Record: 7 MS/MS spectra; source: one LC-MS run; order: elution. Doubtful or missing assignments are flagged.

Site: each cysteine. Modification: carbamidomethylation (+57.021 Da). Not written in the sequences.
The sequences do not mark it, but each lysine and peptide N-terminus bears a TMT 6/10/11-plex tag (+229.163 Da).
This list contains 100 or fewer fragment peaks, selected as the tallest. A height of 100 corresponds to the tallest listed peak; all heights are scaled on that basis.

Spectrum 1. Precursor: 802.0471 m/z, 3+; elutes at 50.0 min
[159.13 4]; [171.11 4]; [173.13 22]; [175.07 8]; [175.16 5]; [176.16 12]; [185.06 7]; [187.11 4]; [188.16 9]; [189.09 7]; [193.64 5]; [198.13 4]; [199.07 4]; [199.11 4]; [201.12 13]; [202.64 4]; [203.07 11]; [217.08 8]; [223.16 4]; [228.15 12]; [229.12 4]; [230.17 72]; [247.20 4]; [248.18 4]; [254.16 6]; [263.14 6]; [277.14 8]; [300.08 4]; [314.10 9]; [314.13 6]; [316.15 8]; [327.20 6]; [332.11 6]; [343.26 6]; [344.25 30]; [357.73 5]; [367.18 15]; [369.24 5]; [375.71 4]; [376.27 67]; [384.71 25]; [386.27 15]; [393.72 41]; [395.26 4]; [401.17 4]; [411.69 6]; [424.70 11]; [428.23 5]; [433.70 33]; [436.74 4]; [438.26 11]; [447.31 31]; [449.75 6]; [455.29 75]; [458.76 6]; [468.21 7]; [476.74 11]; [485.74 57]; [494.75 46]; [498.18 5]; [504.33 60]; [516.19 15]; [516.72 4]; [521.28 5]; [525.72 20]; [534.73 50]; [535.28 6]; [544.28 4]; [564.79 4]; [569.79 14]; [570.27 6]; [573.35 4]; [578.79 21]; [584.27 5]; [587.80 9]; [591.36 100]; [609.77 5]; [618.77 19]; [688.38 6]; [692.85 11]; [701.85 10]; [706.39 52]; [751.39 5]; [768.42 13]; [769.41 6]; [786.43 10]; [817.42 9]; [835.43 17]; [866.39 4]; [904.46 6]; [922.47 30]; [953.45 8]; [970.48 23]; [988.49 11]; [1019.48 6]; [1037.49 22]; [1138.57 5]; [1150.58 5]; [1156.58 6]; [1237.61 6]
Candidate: RS(ph)PTDSDVSLDSEDSGAK - 98%
Intensity explained: 75% | Protein: Isoform 2 of Synaptopodin (SYNPO, Q8N3V7-2) | Location: 853-870 | Measured neutral mass: 2403.119 Da | Order taken from the database: P3-D5, S6-D7
Ions assigned: 591.36 is y4, 455.29 is b2-H3PO4, 230.17 is tag ion, 376.27 is y1, 504.33 is y3, 485.74 is b7-H3PO4^2, 706.39 is y5, 534.73 is b7^2, 433.70 is b5^2, 447.31 is y2, 922.47 is y7, 384.71 is b5-H3PO4^2, 970.48 is b7-H3PO4, 1037.49 is y8, 173.13 is int SL-CO, 578.79 is b9-H3PO4^2, 525.72 is b7-H2O^2, 618.77 is b9-H2O^2, 835.43 is y6, 386.27 is b1, 367.18 is b4-H2O^2, 516.19 is int PTDSD, 201.12 is int SL, 768.42 is b5-H3PO4, 228.15 is b2-H3PO4^2, 692.85 is b11-H3PO4^2, 424.70 is b5-H2O^2, 203.07 is int DS, 314.10 is int DSE-H2O, 817.42 is y6-H2O, 277.14 is b2^2, 175.07 is int DS-CO, 217.08 is int TD, 316.15 is int SLD, 468.21 is b6-H2O^2, 189.09 is int TD-CO, 185.06 is int DS-H2O, 535.28 is b8-H3PO4^2, 1237.61 is y10, 332.11 is int DSE, 314.13 is int PTD, 904.46 is y7-H2O, 327.20 is b4-H3PO4^2, 1156.58 is b9-H3PO4, 1019.48 is y8-H2O, 688.38 is y5-H2O, 1150.58 is y9, 193.64 is b1^2, 428.23 is b6-H3PO4^2, 584.27 is b8^2, 187.11 is int VS, 229.12 is int LD, 573.35 is y4-H2O, 866.39 is b5, 199.07 is int TD-H2O, 171.11 is int PT-CO, 199.11 is int PT, 401.17 is int PTDS

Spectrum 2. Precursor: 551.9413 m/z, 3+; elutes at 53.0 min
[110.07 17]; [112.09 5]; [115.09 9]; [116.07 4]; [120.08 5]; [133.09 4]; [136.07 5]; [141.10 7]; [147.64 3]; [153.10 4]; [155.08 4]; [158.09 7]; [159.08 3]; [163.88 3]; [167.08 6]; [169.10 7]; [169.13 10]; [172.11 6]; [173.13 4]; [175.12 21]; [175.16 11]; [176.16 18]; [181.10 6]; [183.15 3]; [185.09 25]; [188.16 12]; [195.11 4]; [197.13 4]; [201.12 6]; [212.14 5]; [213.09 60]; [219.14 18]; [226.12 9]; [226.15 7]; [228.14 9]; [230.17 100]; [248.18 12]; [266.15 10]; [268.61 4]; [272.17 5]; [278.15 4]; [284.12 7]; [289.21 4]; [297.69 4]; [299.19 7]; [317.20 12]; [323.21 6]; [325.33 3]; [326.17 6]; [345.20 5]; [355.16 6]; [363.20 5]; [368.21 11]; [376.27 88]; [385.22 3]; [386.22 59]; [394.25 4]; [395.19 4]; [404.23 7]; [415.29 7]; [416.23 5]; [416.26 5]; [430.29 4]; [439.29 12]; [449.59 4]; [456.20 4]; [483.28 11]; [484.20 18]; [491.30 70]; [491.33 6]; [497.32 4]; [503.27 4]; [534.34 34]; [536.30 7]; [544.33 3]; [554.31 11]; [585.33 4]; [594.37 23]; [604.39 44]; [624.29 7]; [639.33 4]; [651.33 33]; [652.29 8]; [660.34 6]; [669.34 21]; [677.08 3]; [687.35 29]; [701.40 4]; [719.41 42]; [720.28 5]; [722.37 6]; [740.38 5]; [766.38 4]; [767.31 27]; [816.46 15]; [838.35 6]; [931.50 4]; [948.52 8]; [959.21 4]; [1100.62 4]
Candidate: SS(ph)PADAPDIDK - 98%
Intensity explained: 47% | Protein: Tetratricopeptide repeat protein 28 (TTC28, Q96AY4) | Location: 2334-2344 | Measured neutral mass: 1652.802 Da | Order taken from the database: P3-A4
Ions assigned: 230.17 is tag ion, 376.27 is y1, 491.30 is y2, 386.22 is b2-H3PO4, 604.39 is y3, 719.41 is y4, 767.31 is b5, 669.34 is b5-H3PO4, 484.20 is b2, 816.46 is y5, 317.20 is b1, 483.28 is b3-H3PO4, 554.31 is b4-H3PO4, 652.29 is b4, 624.29 is a4, 284.12 is int PAD, 838.35 is b6, 326.17 is int PDI, 355.16 is int PADA, 740.38 is b6-H3PO4, 289.21 is a1, 701.40 is y4-H2O, 456.20 is a2

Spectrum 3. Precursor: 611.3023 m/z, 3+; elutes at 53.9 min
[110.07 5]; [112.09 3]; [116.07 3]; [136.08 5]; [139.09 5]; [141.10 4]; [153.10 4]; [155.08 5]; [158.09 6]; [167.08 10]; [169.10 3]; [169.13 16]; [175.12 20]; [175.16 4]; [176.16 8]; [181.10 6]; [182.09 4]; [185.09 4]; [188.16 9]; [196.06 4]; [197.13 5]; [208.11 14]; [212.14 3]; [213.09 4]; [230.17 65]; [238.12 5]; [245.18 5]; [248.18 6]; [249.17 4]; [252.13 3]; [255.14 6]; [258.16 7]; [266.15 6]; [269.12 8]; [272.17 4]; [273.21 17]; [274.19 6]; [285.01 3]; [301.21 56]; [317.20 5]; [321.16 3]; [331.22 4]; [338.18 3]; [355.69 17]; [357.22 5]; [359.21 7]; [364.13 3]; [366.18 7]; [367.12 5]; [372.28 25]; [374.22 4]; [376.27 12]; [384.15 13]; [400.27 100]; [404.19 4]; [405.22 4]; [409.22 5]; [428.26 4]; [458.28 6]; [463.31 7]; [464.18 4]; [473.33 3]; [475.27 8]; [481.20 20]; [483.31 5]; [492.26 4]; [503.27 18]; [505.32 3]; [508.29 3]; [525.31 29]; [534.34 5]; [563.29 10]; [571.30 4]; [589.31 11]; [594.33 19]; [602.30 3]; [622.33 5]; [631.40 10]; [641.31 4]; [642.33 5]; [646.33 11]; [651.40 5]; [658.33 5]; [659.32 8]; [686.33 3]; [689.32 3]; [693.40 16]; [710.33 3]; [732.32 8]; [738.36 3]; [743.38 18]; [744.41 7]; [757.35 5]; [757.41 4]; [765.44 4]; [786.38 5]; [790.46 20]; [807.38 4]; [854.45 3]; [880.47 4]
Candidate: AVPPGNDPVS(ph)PAM(ox)VR - 99%
Intensity explained: 49% | Protein: Ubiquitin carboxyl-terminal hydrolase 19 (USP19, O94966) | Location: 235-249 | Measured neutral mass: 1830.885 Da | Order taken from the database: P3-G5, P8-S10, A12-M13
Ions assigned: 400.27 is b2, 230.17 is tag ion, 301.21 is b1, 525.31 is y5-CH4SO, 372.28 is a2, 481.20 is int PPGND, 175.12 is y1, 273.21 is a1, 384.15 is int PGND, 589.31 is y5, 269.12 is int PGN, 366.18 is int PPGN, 274.19 is y2, 158.09 is y1-NH3, 757.35 is y14-H2O^2, 658.33 is y6-H3PO4, 651.40 is b5, 357.22 is y3-CH4SO, 238.12 is y4-NH3^2, 757.41 is y7-H3PO4, 492.26 is y4, 880.47 is b7, 765.44 is b6, 404.19 is y3-NH3, 428.26 is y4-CH4SO, 112.09 is immonium R-NH3, 252.13 is int PPG, 364.13 is int PVS(ph), 854.45 is y8-H3PO4

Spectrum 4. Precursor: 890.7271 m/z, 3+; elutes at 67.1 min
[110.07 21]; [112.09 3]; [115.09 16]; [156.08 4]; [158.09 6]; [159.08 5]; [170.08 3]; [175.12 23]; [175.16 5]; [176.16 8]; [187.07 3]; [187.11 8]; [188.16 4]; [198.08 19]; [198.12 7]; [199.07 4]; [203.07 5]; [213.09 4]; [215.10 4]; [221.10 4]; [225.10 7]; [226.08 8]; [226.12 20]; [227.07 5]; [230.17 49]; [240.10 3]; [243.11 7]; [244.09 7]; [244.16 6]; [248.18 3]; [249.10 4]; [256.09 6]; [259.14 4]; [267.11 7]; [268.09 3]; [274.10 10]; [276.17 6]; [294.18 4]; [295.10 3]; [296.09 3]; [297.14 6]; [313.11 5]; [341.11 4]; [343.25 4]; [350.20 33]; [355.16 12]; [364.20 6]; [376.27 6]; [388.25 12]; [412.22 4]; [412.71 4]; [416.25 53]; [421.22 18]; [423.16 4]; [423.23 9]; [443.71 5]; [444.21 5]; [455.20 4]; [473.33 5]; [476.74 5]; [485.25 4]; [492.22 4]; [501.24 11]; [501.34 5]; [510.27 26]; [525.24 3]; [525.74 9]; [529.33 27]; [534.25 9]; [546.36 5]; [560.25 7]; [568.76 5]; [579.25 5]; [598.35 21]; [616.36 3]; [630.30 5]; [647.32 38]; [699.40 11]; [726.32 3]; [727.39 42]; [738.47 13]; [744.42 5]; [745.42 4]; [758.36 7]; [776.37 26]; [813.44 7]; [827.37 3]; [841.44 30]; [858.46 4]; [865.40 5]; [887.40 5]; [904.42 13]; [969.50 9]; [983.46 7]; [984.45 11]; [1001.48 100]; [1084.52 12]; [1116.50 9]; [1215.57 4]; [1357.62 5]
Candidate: WIS(ph)ENQDSADVDPQEHSFTR - 99%
Intensity explained: 71% | Protein: Probable E3 ubiquitin-protein ligase HERC1 (HERC1, Q15751) | Location: 1326-1345 | Measured neutral mass: 2669.159 Da | Order taken from the database: S3-D10
Ions assigned: 1001.48 is y8, 416.25 is b1, 230.17 is tag ion, 727.39 is b4-H3PO4, 647.32 is y5, 841.44 is b5-H3PO4, 529.33 is b2, 510.27 is y4, 776.37 is y6, 175.12 is y1, 110.07 is immonium H, 598.35 is b3-H3PO4, 226.12 is int PQ, 904.42 is y7, 388.25 is a1, 1084.52 is b7-H3PO4, 355.16 is int PQE, 501.24 is y8^2, 984.45 is y8-NH3, 274.10 is int DSA, 969.50 is b6-H3PO4, 423.23 is y3, 1116.50 is y9, 187.11 is int DV-CO, 226.08 is int EN-H2O, 983.46 is y8-H2O, 225.10 is int HS, 244.09 is int EN, 267.11 is int EH, 243.11 is int NQ, 198.12 is int PQ-CO, 758.36 is y6-H2O, 276.17 is y2, 256.09 is int DSA-H2O, 158.09 is y1-NH3, 1357.62 is b10-H3PO4, 203.07 is int DS, 501.34 is a2, 159.08 is int SA, 630.30 is y5-NH3, 579.25 is int PQEHS, 443.71 is y7-H2O^2, 887.40 is y7-NH3, 444.21 is y7-NH3^2, 215.10 is int DV, 259.14 is y2-NH3, 1215.57 is y10, 492.22 is int PQEH, 249.10 is int EH-H2O, 213.09 is int DP, 726.32 is int PQEHSF, 112.09 is immonium R-NH3, 187.07 is int AD

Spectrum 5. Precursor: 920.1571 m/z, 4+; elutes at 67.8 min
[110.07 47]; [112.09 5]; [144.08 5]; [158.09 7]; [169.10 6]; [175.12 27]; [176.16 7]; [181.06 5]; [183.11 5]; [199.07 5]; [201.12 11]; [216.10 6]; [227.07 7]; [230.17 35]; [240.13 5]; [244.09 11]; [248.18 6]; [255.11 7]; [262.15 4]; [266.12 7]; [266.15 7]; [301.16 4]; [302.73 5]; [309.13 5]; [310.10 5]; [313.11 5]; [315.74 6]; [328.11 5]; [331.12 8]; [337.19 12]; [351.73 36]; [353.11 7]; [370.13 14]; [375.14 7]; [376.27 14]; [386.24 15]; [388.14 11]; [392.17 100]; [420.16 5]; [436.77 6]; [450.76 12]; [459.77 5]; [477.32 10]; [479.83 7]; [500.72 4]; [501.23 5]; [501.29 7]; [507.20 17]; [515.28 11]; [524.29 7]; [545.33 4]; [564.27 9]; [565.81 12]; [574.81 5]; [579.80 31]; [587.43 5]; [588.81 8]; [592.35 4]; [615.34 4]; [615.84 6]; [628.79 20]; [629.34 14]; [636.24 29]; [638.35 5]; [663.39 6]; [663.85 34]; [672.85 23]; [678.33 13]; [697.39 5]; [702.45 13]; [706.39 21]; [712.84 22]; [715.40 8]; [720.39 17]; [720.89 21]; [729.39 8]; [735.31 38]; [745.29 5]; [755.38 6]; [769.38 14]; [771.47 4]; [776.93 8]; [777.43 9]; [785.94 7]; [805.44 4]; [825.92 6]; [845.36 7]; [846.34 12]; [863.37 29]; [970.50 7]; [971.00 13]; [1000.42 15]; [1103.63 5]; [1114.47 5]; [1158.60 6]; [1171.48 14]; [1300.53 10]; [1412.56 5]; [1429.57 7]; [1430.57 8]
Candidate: KDS(ph)EEEVS(ph)LLGSQDIEEGNHQVEDGCR - 60% or KDS(ph)EEEVSLLGS(ph)QDIEEGNHQVEDGCR - 35%
The doubt is over which residue is modified.
Protein: V-type proton ATPase 116 kDa subunit a 2 (ATP6V0A2, Q9Y487) | Location: 693-719 | Measured neutral mass: 3676.599 Da
Ions assigned (best match): 392.17 is y3, 110.07 is immonium H, 735.31 is y6, 351.73 is b2^2, 230.17 is tag ion, 579.80 is b6-H3PO4^2, 863.37 is y7, 636.24 is y5, 175.12 is y1, 712.84 is b8-H3PO4^2, 628.79 is b6^2, 507.20 is y4, 1000.42 is y8, 386.24 is b3-H3PO4^2, 1171.48 is y10, 629.34 is b7-H3PO4^2, 769.38 is b9-H3PO4^2, 678.33 is b7^2, 702.45 is b2, 846.34 is y7-NH3, 450.76 is b4-H3PO4^2, 515.28 is b5-H3PO4^2, 388.14 is int GSQD, 244.09 is int QD, 1300.53 is y11, 564.27 is b5^2, 1430.57 is y12 13C, 331.12 is int SQD, 266.12 is int HQ, 845.36 is y7-H2O, 375.14 is y3-NH3, 158.09 is y1-NH3, 1429.57 is y12, 825.92 is b10-H3PO4^2, 1158.60 is b6-H3PO4, 216.10 is int SQ, 309.13 is int GNH, 1114.47 is y9, 1412.56 is y12-NH3, 587.43 is b1, 313.11 is int SQD-H2O, 112.09 is immonium R-NH3, 500.72 is y8^2, 771.47 is b3-H3PO4

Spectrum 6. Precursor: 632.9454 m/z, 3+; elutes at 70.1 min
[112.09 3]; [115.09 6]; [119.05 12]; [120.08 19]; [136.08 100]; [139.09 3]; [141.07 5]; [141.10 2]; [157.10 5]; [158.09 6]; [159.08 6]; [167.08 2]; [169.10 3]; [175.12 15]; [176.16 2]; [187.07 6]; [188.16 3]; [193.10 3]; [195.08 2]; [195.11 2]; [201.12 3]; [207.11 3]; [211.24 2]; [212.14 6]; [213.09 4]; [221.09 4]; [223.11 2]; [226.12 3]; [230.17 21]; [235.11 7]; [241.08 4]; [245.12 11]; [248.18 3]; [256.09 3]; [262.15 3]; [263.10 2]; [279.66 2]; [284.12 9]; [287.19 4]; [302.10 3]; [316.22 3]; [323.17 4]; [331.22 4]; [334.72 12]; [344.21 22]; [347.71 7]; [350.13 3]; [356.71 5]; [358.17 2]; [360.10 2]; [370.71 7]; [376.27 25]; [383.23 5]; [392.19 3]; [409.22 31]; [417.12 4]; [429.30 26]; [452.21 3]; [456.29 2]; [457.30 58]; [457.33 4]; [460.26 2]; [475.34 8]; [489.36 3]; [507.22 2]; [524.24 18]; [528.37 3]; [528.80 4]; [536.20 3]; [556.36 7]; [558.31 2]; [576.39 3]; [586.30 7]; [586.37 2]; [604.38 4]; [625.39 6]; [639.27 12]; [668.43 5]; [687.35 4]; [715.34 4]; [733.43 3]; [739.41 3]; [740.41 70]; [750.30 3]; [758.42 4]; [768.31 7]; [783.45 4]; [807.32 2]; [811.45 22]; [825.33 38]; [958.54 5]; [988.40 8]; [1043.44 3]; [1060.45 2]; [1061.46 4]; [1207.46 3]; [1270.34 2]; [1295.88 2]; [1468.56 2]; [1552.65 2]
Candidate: GGLVS(ph)DAYGEDDFSR - 99%
Intensity explained: 69% | Protein: SAP30-binding protein (SAP30BP, Q9UHR5) | Location: 39-53 | Measured neutral mass: 1895.814 Da | Order taken from the database: S5-A7
Ions assigned: 136.08 is immonium Y, 740.41 is b6-H3PO4, 457.30 is b3, 825.33 is y7, 409.22 is y3, 429.30 is a3, 344.21 is b2, 811.45 is b7-H3PO4, 230.17 is tag ion, 120.08 is immonium F, 524.24 is y4, 175.12 is y1, 639.27 is y5, 245.12 is y2-NH3, 988.40 is y8, 556.36 is b4, 235.11 is int AY, 768.31 is y6, 187.07 is int DA, 625.39 is b5-H3PO4, 158.09 is y1-NH3, 159.08 is int DA-CO, 287.19 is b1, 221.09 is int YG, 417.12 is int GEDD, 392.19 is y3-NH3, 262.15 is y2, 316.22 is a2, 750.30 is y6-H2O, 112.09 is immonium R-NH3, 207.11 is int AY-CO, 528.37 is a4, 350.13 is int DAY, 302.10 is int GED, 193.10 is int YG-CO, 807.32 is y7-H2O, 507.22 is y4-NH3, 360.10 is int EDD, 263.10 is int DF

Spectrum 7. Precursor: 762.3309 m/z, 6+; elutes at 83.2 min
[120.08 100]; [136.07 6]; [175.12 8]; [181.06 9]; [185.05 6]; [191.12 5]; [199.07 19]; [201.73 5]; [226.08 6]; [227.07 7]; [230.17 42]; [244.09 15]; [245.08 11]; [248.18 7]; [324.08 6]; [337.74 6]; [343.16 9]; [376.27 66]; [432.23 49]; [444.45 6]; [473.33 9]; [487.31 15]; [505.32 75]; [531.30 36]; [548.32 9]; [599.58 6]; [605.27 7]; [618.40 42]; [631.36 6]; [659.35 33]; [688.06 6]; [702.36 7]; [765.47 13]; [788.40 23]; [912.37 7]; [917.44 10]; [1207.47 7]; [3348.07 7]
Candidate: SDVQEES(ph)EGSDTDDNKDS(ph)AAFEDNEVQDEFLEK - 25% or SDVQEES(ph)EGS(ph)DTDDNKDSAAFEDNEVQDEFLEK - 25% or SDVQEES(ph)EGSDT(ph)DDNKDSAAFEDNEVQDEFLEK - 15% or SDVQEESEGS(ph)DTDDNKDS(ph)AAFEDNEVQDEFLEK - 10% or something else - 25%
The doubt is over which residue is modified.
Measured neutral mass: 4567.942 Da
Ions assigned (best match): 120.08 is immonium F, 505.32 is y2, 376.27 is y1, 432.23 is b2, 618.40 is y3, 230.17 is tag ion, 531.30 is b3, 659.35 is b4, 788.40 is b5, 487.31 is y2-H2O, 244.09 is int NE, 765.47 is y4, 245.08 is int ED, 917.44 is b6, 343.16 is int DVQ, 702.36 is int DDNK, 227.07 is int ED-H2O, 226.08 is int NE-H2O, 631.36 is a4

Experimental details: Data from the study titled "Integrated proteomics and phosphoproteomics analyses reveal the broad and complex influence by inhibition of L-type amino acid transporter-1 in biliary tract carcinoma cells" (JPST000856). The sample was sourced from Homo sapiens. Conditions of this sample: strain: KKU-100; material: biliary tract cancer cells; extract: IMAC phosphopeptide enrichment. Proteolytic enzyme: trypsin. Data acquired on Q Exactive.